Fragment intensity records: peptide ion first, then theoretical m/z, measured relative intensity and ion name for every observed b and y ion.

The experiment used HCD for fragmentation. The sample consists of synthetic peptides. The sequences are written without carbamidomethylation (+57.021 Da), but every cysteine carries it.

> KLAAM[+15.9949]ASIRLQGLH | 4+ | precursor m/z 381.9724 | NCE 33
(156.077,100.0) [y1]
(242.186,2.0) [b2]
(266.152,4.0) [b5 2+]
(269.161,5.0) [y2]
(313.223,6.0) [b3]
(326.182,6.0) [y3]
(362.217,6.0) [y6 2+]
(384.261,48.0) [b4]
(418.759,11.0) [y7 2+]
(454.241,1.0) [y4]
(462.275,20.0) [y8 2+]
(497.793,17.0) [y9 2+]
(531.296,3.0) [b5]
(567.325,2.0) [y5]
(602.333,1.0) [b6]

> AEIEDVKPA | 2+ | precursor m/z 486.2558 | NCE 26
(187.108,41.0) [y2]
(201.087,100.0) [b2]
(314.171,16.0) [b3]
(315.203,26.0) [y3]
(386.216,47.0) [y7 2+]
(414.271,15.0) [y4]
(443.214,4.0) [b4]
(450.737,2.0) [y8 2+]
(529.298,42.0) [y5]
(558.241,7.0) [b5]
(657.309,6.0) [b6]
(658.341,67.0) [y6]
(771.425,54.0) [y7]
(882.457,2.0) [b8]
(900.467,2.0) [y8]

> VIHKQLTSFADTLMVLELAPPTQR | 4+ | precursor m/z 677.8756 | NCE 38
(175.119,20.0) [y1]
(213.160,8.0) [b2]
(251.143,5.0) [y4 2+]
(299.669,16.0) [y5 2+]
(350.219,7.0) [b3]
(404.225,5.0) [y3]
(501.278,23.0) [y4]
(563.324,6.0) [b10 2+]
(598.331,100.0) [y5]
(620.838,7.0) [b11 2+]
(669.368,28.0) [y6]
(671.362,21.0) [b12 2+]
(727.904,23.0) [b13 2+]
(782.452,13.0) [y7]
(793.424,16.0) [b14 2+]
(820.504,4.0) [b7]
(842.958,6.0) [b15 2+]
(901.479,3.0) [y16 2+]
(907.536,3.0) [b8]
(911.495,11.0) [y8]
(1024.579,5.0) [y9]
(1054.604,3.0) [b9]
(1240.668,5.0) [b11]

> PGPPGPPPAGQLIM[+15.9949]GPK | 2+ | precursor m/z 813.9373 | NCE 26
(155.081,5.1) [b2]
(252.134,4.1) [b3]
(301.187,2.0) [y3]
(349.187,3.1) [b4]
(406.208,10.2) [b5]
(448.222,1.0) [y4]
(503.261,2.0) [b6]
(611.337,4.1) [y12 2+]
(688.374,3.1) [y14 2+]
(736.900,100.0) [y15 2+]
(765.411,13.3) [y16 2+]
(768.404,2.0) [b9]
(859.471,1.0) [y8]
(1027.560,1.0) [y10]
(1124.613,4.1) [y11]
(1221.666,10.2) [y12]
(1278.688,3.1) [y13]
(1326.688,1.0) [b14]
(1375.740,9.2) [y14]

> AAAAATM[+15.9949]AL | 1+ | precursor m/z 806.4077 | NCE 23
(285.156,13.0) [b4]
(350.174,14.0) [y3]
(451.222,59.0) [y4]
(457.241,31.0) [b6]
(522.259,28.0) [y5]
(593.296,31.0) [y6]
(604.276,59.0) [b7]
(664.333,18.0) [y7]
(675.313,100.0) [b8]

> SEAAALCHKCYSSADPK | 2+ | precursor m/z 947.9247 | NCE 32
(147.113,6.0) [y1]
(217.082,4.0) [b2]
(244.166,100.0) [y2]
(288.119,7.0) [b3]
(359.156,5.0) [b4]
(359.193,1.0) [y3]
(430.193,6.0) [b5]
(517.262,2.0) [y5]
(543.277,3.0) [b6]
(604.294,3.0) [y6]
(676.790,3.0) [y11 2+]
(733.332,3.0) [y12 2+]
(768.832,3.0) [b14 2+]
(804.369,3.0) [y14 2+]
(826.346,30.0) [b15 2+]
(839.887,4.0) [y15 2+]
(840.367,8.0) [b8]
(927.388,4.0) [y8]
(968.462,7.0) [b9]
(1055.483,4.0) [y9]
(1192.542,5.0) [y10]
(1352.572,4.0) [y11]
(1536.657,1.0) [b14]
(1651.684,12.0) [b15]

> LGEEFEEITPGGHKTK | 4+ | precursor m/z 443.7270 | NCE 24
(147.113,14.0) [y1]
(171.113,15.0) [b2]
(248.160,4.0) [y2]
(275.824,4.0) [y8 3+]
(300.155,9.0) [b3]
(313.519,4.0) [y9 3+]
(314.182,6.0) [y6 2+]
(362.709,100.0) [y7 2+]
(413.233,86.0) [y8 2+]
(429.198,32.0) [b4]
(469.775,31.0) [y9 2+]
(513.314,3.0) [y4]
(534.296,56.0) [y10 2+]
(576.266,25.0) [b5]
(598.817,12.0) [y11 2+]
(627.357,11.0) [y6]
(672.351,3.0) [y12 2+]
(705.309,11.0) [b6]
(724.410,36.0) [y7]
(825.458,4.0) [y8]
(834.352,14.0) [b7]

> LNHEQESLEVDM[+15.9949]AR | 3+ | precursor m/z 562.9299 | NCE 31
(175.119,12.0) [y1]
(228.134,2.0) [b2]
(246.156,11.0) [y2]
(254.613,5.0) [y4 2+]
(304.147,13.0) [y5 2+]
(311.651,3.0) [b5 2+]
(365.193,9.0) [b3]
(368.668,1.0) [y6 2+]
(376.172,10.0) [b6 2+]
(393.191,22.0) [y3]
(419.688,23.0) [b7 2+]
(425.210,6.0) [y7 2+]
(476.230,8.0) [b8 2+]
(494.236,15.0) [b4]
(508.218,86.0) [y4]
(540.751,5.0) [b9 2+]
(607.287,100.0) [y5]
(622.294,17.0) [b5]
(730.328,2.0) [y12 2+]
(736.329,90.0) [y6]
(751.337,22.0) [b6]
(787.349,1.0) [y13 2+]
(838.369,38.0) [b7]
(849.413,26.0) [y7]
(936.445,5.0) [y8]
(951.453,11.0) [b8]
(1080.496,13.0) [b9]